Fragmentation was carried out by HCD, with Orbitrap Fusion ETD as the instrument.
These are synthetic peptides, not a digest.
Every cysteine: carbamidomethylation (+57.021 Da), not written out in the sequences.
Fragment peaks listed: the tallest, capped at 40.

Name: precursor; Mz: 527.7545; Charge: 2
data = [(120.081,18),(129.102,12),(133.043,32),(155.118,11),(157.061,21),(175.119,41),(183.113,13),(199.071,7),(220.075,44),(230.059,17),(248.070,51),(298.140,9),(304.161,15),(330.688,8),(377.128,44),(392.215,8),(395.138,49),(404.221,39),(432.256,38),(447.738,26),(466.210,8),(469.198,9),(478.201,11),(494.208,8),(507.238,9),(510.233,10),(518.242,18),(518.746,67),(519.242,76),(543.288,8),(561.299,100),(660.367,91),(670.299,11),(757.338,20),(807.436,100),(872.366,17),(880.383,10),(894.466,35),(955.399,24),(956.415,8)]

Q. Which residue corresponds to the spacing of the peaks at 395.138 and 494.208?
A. The match is valine (V): gap 99.070, residue mass 99.068.

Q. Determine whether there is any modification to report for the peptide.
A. None to report.

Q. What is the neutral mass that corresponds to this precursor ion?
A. 1053.494 Da, i.e. (m/z − 1.00728) × 2.

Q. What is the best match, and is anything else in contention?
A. CSFVEKER
Certainty: confident

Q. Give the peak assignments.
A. imm(F) 120.081 | a_1 133.043 | y_1 175.119 | a_2 220.075 | b_2-H2O 230.059 | b_2 248.070 | y_2 304.161 | y_5++ 330.688 | b_3-H2O 377.128 | b_3 395.138 | y_6++ 404.221 | y_3 432.256 | y_7++ 447.738 | a_4 466.210 | b_4 494.208 | parent-H2O++ 518.746 | parent-NH3++ 519.242 | y_4-H2O 543.288 | y_4 561.299 | y_5 660.367 | y_6 807.436 | b_7 880.383 | y_7 894.466

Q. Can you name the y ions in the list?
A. y1, y2, y3, y4, y5, y6 and y7.

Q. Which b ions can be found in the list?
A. b2, b3, b4 and b7.